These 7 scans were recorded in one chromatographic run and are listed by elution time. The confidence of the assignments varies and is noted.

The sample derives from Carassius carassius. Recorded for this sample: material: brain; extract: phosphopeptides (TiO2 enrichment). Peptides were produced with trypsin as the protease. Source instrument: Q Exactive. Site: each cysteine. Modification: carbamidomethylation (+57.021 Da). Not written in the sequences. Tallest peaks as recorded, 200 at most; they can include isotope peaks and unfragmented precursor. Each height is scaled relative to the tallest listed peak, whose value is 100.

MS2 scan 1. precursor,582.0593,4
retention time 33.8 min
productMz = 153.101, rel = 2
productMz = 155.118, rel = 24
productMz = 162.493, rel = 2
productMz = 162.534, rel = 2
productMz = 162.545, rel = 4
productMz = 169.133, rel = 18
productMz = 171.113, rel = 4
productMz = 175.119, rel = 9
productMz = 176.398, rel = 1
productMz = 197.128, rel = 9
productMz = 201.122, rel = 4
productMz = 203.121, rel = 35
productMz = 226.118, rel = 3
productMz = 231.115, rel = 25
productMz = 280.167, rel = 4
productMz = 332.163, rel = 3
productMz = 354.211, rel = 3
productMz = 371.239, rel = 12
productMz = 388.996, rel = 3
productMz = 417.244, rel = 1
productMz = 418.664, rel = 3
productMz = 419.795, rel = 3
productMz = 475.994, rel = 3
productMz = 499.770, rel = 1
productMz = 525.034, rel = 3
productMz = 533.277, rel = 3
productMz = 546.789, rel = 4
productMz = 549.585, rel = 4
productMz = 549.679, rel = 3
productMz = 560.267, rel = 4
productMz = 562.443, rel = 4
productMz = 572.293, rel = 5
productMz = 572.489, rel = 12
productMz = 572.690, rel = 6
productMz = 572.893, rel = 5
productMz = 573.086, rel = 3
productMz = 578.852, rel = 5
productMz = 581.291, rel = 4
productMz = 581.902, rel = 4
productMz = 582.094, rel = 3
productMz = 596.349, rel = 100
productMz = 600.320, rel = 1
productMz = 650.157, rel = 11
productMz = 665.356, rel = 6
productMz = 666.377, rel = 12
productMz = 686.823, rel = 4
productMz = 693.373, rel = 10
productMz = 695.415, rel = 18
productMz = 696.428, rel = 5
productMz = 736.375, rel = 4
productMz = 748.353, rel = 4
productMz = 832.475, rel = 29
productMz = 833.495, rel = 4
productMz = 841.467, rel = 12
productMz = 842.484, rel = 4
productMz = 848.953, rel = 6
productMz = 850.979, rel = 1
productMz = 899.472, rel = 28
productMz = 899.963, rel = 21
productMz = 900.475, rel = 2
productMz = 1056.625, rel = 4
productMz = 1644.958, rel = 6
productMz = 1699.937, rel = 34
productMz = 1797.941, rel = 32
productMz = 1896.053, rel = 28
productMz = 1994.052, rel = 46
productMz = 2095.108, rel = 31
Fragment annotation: 175.119 -> y1, 371.239 -> y3, 596.349 -> y5, 695.415 -> y6, 832.475 -> y7, 578.852 -> y10++, 848.953 -> y15++, 1797.941 -> y16, 899.472 -> y16++, 1994.052 -> y18, 665.356 -> y18+++, 2095.108 -> y19, 231.115 -> b2, 332.163 -> b3, 354.211 -> y3-NH3, 1699.937 -> y16-H3PO4, 203.121 -> a2, 169.133 -> internal PV-CO, 197.128 -> internal PV, 201.122 -> internal VT, 226.118 -> internal PQ
Candidates:
1) VMTPVTSGKTS(ph)PVKHVPQPVR - more likely than not, 65%
2) VMTPVTS(ph)GKTSPVKHVPQPVR - less likely, 20%
3) VMTPVTSGKT(ph)SPVKHVPQPVR - less likely, 10%
The fragments leave the site open.

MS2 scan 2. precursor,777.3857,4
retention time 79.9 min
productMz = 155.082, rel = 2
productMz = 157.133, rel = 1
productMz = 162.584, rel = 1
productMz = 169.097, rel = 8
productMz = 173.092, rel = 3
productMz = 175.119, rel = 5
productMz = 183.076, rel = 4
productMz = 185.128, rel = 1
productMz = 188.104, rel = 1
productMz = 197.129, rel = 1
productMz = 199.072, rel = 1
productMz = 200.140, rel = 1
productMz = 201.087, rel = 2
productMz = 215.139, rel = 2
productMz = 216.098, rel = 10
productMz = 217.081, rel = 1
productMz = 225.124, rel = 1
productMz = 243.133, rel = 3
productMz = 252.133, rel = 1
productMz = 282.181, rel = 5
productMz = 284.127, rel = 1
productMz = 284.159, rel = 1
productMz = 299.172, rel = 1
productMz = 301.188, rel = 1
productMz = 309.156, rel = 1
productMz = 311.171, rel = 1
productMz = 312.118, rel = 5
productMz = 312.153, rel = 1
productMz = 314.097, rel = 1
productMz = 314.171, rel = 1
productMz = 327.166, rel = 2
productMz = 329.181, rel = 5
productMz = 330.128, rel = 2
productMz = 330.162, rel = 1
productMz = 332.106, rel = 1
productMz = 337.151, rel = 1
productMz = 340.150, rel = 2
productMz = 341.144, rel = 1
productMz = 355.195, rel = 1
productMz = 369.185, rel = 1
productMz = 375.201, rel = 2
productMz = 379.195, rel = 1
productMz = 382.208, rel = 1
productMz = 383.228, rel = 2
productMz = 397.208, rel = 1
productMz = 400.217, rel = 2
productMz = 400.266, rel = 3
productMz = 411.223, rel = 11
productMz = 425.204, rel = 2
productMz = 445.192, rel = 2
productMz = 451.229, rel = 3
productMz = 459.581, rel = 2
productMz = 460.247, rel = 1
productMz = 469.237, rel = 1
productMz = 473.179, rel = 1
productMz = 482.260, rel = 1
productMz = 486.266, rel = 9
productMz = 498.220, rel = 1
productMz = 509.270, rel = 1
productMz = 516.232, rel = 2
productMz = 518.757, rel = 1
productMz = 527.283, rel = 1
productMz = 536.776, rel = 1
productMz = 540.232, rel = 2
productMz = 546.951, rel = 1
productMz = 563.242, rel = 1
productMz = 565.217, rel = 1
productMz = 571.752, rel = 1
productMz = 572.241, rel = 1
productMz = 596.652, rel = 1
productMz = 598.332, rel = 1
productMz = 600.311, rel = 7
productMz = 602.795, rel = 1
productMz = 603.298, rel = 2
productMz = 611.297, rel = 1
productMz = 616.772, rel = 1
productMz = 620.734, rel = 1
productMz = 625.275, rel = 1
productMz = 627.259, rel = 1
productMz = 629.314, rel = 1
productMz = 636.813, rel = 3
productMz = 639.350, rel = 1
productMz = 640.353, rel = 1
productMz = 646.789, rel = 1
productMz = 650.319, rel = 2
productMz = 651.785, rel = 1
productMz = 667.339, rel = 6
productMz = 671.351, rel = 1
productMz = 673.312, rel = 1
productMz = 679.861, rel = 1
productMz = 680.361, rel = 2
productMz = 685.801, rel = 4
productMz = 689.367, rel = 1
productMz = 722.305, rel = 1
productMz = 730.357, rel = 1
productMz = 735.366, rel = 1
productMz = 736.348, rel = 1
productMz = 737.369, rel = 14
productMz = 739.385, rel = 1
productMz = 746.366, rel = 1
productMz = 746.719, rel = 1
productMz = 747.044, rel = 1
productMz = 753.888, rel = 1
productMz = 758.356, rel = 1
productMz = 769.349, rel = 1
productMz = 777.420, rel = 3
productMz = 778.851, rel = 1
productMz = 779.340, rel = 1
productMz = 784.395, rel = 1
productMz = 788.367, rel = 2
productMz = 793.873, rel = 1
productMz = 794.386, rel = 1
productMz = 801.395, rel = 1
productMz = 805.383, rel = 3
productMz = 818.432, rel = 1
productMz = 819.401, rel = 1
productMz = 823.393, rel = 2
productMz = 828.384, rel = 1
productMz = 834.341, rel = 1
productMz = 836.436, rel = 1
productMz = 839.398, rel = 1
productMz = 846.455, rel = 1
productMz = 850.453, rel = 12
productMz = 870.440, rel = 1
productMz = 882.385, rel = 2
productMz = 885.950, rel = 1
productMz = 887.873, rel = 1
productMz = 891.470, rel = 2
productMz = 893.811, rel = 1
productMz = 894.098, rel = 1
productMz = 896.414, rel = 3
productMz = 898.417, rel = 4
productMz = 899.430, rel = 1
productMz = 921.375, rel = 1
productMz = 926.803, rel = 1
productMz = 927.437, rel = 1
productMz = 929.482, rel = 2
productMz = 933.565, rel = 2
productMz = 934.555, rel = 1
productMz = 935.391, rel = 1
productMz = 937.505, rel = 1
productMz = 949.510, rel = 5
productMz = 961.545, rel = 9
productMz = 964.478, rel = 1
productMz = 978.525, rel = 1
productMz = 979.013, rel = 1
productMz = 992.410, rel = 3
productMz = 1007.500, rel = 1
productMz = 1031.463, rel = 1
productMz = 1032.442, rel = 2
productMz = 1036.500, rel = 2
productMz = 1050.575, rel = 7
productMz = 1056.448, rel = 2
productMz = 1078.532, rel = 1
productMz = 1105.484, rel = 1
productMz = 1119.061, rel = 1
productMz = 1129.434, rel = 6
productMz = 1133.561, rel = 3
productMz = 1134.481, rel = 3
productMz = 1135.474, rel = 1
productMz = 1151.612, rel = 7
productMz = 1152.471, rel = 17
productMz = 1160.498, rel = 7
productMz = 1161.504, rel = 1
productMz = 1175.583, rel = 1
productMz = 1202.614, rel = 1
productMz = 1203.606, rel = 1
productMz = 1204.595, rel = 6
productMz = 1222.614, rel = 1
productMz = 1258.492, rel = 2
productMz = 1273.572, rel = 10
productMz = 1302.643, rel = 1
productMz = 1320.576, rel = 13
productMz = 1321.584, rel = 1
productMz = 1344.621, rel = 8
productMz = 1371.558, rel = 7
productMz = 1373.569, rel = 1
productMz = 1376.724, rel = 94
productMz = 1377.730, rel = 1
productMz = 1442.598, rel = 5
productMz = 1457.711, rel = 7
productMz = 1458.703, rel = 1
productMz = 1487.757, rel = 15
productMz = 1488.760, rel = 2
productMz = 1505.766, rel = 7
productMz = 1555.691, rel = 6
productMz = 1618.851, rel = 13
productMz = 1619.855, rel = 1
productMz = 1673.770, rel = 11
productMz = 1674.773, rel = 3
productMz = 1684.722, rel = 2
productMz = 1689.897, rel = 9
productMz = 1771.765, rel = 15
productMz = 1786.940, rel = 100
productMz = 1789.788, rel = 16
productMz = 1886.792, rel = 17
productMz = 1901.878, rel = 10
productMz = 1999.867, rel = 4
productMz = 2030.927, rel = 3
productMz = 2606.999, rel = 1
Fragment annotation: 175.119 -> y1, 486.266 -> y4, 600.311 -> y5, 737.369 -> y6, 369.185 -> y6++, 850.453 -> y7, 284.159 -> y7+++, 949.510 -> y8, 1050.575 -> y9, 1151.612 -> y10, 1376.724 -> y12, 459.581 -> y12+++, 1505.766 -> y13, 1618.851 -> y14, 1689.897 -> y15, 1786.940 -> y16, 929.482 -> y17++, 671.351 -> y19+++, 818.432 -> y23+++, 964.478 -> y27+++, 216.098 -> b2, 329.181 -> b3, 400.217 -> b4, 625.275 -> b12++, 1320.576 -> b13, 679.861 -> y12-H2O++, 680.361 -> y12-NH3++, 1487.757 -> y13-H2O, 836.436 -> y15-H2O++, 199.072 -> b2-NH3, 311.171 -> b3-H2O, 312.153 -> b3-NH3, 382.208 -> b4-H2O, 469.237 -> b5-H2O, 1134.481 -> b11-H2O, 1222.614 -> b13-H3PO4, 651.785 -> b13-H2O++, 1457.711 -> b28-H2O++, 188.104 -> a2, 301.188 -> a3, 155.082 -> internal GP, 157.133 -> internal LA-CO, 169.097 -> internal PA, 185.128 -> internal LA, 197.129 -> internal PV, 215.139 -> internal LE-CO, 217.081 -> internal DT, 225.124 -> internal LE-H2O, 243.133 -> internal LE, 282.181 -> internal PAL, 299.172 -> internal NLA, 309.156 -> internal PQT-H2O, 314.171 -> internal ALE, 327.166 -> internal PQT, 411.223 -> internal PALE, 527.283 -> internal PQTTV, 1321.584 -> b13 13C, 1377.730 -> y12 13C, 1488.760 -> y13-H2O 13C, 1619.855 -> y14 13C
Candidates:
1) TNLASS(ph)PKDTGPAPALEPQTTVIHNPVDR - more likely than not, 75%
2) TNLAS(ph)SPKDTGPAPALEPQTTVIHNPVDR - less likely, 20%
The fragments leave the site open.

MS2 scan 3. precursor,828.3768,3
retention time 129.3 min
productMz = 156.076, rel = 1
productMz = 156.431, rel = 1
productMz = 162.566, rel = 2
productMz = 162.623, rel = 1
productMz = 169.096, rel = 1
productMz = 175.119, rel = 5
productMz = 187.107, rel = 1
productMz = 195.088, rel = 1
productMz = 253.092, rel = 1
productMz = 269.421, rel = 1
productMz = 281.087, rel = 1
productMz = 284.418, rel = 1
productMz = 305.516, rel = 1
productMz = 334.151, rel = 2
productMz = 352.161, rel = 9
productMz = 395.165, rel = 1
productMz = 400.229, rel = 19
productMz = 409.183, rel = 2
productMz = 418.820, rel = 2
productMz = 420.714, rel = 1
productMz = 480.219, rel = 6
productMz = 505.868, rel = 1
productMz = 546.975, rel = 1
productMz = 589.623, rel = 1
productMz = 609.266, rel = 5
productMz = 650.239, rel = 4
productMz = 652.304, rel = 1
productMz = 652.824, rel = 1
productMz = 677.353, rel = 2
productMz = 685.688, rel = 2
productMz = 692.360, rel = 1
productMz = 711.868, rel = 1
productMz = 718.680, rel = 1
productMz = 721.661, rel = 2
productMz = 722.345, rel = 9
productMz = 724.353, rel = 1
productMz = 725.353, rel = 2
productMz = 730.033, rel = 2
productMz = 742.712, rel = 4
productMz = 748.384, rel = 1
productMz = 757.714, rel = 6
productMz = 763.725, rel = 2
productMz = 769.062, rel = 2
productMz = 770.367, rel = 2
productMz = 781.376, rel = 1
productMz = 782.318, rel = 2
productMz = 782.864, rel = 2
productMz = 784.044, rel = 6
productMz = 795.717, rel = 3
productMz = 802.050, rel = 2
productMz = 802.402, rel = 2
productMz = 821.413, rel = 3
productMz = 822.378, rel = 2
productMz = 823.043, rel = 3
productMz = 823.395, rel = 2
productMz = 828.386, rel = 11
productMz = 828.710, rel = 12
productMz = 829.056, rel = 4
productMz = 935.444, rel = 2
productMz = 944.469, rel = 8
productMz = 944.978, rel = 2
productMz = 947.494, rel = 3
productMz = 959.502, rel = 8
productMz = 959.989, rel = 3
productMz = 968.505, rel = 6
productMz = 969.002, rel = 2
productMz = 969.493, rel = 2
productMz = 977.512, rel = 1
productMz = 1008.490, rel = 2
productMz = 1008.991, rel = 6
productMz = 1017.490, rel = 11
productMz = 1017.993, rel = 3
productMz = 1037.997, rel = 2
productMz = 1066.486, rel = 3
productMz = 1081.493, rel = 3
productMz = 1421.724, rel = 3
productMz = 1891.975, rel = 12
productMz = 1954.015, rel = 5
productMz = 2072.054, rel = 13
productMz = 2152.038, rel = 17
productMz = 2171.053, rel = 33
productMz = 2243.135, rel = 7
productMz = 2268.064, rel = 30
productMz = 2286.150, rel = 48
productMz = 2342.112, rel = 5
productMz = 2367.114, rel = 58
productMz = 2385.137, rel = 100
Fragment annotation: 175.119 -> y1, 400.229 -> y3, 782.318 -> y7, 1066.486 -> y19++, 352.161 -> b3, 409.183 -> b4, 480.219 -> b5, 609.266 -> b6, 722.345 -> b7, 821.413 -> b8, 1081.493 -> b10, 1421.724 -> b13, 652.824 -> y12-H3PO4++, 782.864 -> y14-H3PO4++, 1017.490 -> y19-H3PO4++, 2171.053 -> y20-H3PO4, 334.151 -> b3-H2O, 187.107 -> a2, 795.717 -> precursor-H3PO4+++, 822.378 -> precursor-H2O+++, 395.165 -> internal HGAE, 1017.993 -> y19-H3PO4++ 13C
Candidates:
1) VDHGAEIVMEALRLS(ph)GGTS(ph)PQR - highly likely, 90%
2) VDHGAEIVMEALRLS(ph)GGT(ph)SPQR - less likely, 5%
The fragments leave the site open.
Chemical formula: C97H165N31O39P2S | Monoisotopic mass: 2482.1077 Da | Mass error: +0.4 ppm | Bond coverage: 11 of 21 | Order taken from the database: V1-H3, M9-E10, A11-R13, L14-S15, G16-S19, P20-Q21

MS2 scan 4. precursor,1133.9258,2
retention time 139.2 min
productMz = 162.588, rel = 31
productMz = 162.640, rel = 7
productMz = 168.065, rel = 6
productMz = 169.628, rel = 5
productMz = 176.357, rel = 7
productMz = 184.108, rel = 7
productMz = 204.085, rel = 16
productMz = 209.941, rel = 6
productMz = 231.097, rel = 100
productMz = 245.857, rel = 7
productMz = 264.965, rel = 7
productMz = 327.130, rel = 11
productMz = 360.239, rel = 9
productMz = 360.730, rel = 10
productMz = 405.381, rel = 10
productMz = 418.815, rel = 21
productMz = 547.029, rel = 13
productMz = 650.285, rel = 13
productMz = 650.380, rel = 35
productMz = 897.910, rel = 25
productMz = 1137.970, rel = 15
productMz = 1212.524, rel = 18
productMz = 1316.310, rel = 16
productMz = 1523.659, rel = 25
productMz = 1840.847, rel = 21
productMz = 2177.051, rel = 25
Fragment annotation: 231.097 -> y2, 327.130 -> b3, 1212.524 -> b11, 1523.659 -> b14-H3PO4
Candidates:
1) (pyro)-QSQPSTAREDELS(ph)ETS(ph)FPD - less likely, 35%
2) (pyro)-QSQPSTAREDELS(ph)ET(ph)SFPD - less likely, 15%
The fragments leave the site open.

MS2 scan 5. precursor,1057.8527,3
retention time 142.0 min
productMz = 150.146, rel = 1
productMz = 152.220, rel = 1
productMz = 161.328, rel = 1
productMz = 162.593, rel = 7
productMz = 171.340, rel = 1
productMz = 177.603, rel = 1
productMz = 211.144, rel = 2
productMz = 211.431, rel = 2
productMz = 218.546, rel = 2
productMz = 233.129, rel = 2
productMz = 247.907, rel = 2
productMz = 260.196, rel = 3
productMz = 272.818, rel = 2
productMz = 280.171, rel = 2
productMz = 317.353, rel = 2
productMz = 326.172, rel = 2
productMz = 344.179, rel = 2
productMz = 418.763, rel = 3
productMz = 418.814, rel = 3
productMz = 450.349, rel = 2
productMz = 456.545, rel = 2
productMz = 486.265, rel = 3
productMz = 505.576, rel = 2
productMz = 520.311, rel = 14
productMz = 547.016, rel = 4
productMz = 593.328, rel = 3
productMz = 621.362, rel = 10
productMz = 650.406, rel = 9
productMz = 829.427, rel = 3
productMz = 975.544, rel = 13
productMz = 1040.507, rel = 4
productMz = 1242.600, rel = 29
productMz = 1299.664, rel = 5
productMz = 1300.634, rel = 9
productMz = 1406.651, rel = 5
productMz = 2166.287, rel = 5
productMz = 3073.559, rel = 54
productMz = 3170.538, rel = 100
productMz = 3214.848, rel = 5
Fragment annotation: 260.196 -> y2, 520.311 -> y4, 621.362 -> y5, 975.544 -> y8, 1300.634 -> y21++, 344.179 -> b3, 829.427 -> b7, 1299.664 -> b11, 326.172 -> b3-H2O
Candidates:
1) ITELDKELEEVTMQLQDT(ph)PEKTPYIK - more likely than not, 80%
2) ITELDKELEEVT(ph)MQLQDTPEKTPYIK - less likely, 10%
The fragments leave the site open.

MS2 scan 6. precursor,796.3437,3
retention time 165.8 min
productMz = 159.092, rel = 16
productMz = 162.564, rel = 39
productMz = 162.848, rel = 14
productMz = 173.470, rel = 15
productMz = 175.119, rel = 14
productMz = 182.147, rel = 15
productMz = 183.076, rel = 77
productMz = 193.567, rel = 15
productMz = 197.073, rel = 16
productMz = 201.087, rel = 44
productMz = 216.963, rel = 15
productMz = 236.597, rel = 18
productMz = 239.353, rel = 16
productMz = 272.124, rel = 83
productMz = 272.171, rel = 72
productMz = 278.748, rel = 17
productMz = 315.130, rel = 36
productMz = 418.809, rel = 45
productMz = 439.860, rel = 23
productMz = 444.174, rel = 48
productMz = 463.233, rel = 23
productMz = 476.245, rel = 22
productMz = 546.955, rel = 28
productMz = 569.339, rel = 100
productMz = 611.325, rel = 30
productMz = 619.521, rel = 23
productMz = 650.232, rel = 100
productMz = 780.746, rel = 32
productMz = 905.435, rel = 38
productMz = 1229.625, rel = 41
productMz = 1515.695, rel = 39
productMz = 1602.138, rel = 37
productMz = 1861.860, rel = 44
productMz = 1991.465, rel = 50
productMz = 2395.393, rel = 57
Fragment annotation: 175.119 -> y1, 272.171 -> y2, 611.325 -> y5, 201.087 -> b2, 272.124 -> b3, 444.174 -> b5, 183.076 -> b2-H2O, 315.130 -> internal AAGD, 463.233 -> internal PAFF
Candidates:
1) (ac)-SAAGDVPAFFQNMGSSS(ph)PNQPR - about even, 45%
2) (ac)-SAAGDVPAFFQNMGS(ph)SSPNQPR - less likely, 30%
3) (ac)-SAAGDVPAFFQNMGSS(ph)SPNQPR - less likely, 15%
The fragments leave the site open.

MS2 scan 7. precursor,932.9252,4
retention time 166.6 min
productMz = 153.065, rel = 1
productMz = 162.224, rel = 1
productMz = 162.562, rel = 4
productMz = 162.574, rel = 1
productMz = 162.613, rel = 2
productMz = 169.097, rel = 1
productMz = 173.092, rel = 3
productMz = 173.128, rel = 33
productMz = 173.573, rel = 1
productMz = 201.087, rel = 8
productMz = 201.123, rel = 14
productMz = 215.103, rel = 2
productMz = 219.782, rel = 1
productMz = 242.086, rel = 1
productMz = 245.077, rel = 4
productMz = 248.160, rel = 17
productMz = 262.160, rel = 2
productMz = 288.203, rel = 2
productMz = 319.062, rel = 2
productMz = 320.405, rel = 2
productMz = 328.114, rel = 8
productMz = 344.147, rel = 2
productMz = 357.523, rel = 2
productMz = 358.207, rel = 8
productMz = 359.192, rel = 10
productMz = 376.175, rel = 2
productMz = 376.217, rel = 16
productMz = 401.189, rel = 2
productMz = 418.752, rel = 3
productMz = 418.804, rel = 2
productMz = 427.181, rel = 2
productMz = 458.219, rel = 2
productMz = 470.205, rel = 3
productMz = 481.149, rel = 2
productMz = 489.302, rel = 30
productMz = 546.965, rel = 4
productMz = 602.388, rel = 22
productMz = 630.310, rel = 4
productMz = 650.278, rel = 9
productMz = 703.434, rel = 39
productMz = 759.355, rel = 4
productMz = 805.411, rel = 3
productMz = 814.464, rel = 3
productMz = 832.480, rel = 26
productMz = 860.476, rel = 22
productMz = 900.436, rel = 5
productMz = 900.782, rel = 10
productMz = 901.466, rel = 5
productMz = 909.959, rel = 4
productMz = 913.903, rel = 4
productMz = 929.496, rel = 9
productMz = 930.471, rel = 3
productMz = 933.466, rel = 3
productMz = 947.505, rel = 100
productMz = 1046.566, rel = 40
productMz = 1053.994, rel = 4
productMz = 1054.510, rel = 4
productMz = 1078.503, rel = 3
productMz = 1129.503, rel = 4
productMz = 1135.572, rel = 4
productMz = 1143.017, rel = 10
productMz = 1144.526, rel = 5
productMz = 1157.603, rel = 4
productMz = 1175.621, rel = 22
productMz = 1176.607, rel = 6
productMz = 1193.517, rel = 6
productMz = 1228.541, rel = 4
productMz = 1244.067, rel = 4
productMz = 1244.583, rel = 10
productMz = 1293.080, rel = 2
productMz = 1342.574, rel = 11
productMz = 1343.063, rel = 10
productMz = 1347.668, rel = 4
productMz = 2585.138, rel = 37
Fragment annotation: 248.160 -> y2, 376.217 -> y3, 489.302 -> y4, 602.388 -> y5, 703.434 -> y6, 832.480 -> y7, 947.505 -> y8, 1046.566 -> y9, 1175.621 -> y10, 201.123 -> b2, 358.207 -> y3-H2O, 359.192 -> y3-NH3, 814.464 -> y7-H2O, 929.496 -> y8-H2O, 930.471 -> y8-NH3, 1157.603 -> y10-H2O, 401.189 -> b4-H3PO4, 481.149 -> b4-H2O, 913.903 -> b16-H3PO4++, 1228.541 -> b22-H3PO4++, 2585.138 -> b23-H3PO4, 1293.080 -> b23-H3PO4++, 173.128 -> a2, 173.092 -> internal TA, 201.087 -> internal EA, 215.103 -> internal VD, 245.077 -> internal ED, 344.147 -> internal EVD
Candidates:
1) SLMS(ph)S(ph)PEDLTKDFEALKAEETAEVDETLLQTK - about even, 60%
2) SLMSS(ph)PEDLT(ph)KDFEALKAEETAEVDETLLQTK - less likely, 15%
3) SLMS(ph)SPEDLT(ph)KDFEALKAEETAEVDETLLQTK - less likely, 10%
The fragments leave the site open.